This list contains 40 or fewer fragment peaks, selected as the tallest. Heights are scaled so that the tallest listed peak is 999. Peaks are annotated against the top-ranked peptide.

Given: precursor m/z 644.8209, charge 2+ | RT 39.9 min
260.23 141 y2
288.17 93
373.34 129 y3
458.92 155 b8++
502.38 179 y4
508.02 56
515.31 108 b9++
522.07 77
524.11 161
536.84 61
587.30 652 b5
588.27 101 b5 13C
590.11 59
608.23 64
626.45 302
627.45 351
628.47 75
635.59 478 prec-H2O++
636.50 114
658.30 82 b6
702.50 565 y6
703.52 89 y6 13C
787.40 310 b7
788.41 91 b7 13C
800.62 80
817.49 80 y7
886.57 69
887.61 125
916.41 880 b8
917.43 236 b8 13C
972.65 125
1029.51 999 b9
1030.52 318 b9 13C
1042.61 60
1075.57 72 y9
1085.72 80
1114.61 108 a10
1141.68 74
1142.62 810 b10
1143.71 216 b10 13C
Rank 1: GREEDAEEIIK (confidence 0.99)
Modified residues: none; Theoretical neutral mass: 1287.6307 Da; Precursor error: -2.6 ppm; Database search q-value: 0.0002; Source protein: Surfactin synthase subunit 2 (srfAB, Q04747); Position in protein: 1139-1149; Observed mass: 1287.627 Da

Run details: The sample analysed here came from Bacillus subtilis subsp. subtilis str. 168. Digested with trypsin. Peptide fragmentation: CID. Fragment masses are of low resolution, good to about 0.5 m/z.